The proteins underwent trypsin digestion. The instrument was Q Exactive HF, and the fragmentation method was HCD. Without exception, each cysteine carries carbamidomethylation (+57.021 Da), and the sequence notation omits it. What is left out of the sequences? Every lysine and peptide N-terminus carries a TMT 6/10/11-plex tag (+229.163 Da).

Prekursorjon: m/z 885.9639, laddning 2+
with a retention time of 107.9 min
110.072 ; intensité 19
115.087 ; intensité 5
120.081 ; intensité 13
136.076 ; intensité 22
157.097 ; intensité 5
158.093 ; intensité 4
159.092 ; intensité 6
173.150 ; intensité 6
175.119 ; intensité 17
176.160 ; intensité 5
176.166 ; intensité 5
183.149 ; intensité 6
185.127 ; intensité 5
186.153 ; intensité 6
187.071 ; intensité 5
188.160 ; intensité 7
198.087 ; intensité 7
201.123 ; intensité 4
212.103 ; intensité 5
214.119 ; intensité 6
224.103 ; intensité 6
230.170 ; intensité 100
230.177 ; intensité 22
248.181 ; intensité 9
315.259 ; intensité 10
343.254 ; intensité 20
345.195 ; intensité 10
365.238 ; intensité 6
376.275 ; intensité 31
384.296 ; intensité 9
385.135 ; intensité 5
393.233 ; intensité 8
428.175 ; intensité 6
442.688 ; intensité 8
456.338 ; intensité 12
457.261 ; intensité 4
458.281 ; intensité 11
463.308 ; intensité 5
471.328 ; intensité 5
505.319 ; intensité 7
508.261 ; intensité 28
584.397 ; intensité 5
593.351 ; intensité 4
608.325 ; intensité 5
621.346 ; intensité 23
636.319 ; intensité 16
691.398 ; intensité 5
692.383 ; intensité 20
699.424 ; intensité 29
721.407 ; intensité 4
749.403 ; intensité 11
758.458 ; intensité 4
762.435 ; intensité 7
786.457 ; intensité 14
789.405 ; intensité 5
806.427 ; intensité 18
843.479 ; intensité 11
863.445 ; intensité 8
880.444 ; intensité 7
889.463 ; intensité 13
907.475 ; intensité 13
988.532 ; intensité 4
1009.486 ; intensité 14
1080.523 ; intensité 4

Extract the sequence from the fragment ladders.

Precursor (2+) at m/z 885.9639: neutral mass 1769.913 Da.

y series (read from the C-terminus; start 19.018, water plus a proton):
y1 376.275: +357.257 = K(+229.16)
y2 505.319: +129.044 = E
y3 691.398: +186.079 = W
y4 762.435: +71.037 = A
Gap from the last y ion to MH+: 1008.49 = a gap, left open

b series, read from the N-terminus, starting from a proton (1.007):
b1 393.233: +392.226 = Y with the terminal +229.16
b2 508.261: +115.028 = D
b3 636.319: +128.058 = Q
b4 749.403: +113.084 = L/I
b5 880.444: +131.041 = M
b6 1009.486: +129.042 = E
b7 1080.523: +71.037 = A
From the last b ion to the whole peptide (MH+, less water): 672.39 = a gap, left open

The peptide assignment is YDQLMEAWEK, for which the calculated mass is 1769.906 Da. Note that the steps do not separate L from I.

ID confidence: 0.99
Assignments:
136.08 imm(Y)
159.09 imm(W)
230.17 tag ion
365.24 a1
376.28 y1
393.23 b1
505.32 y2
508.26 b2
608.33 a3
636.32 b3
691.40 y3
721.41 a4
749.40 b4
762.44 y4
880.44 b5
1009.49 b6
1080.52 b7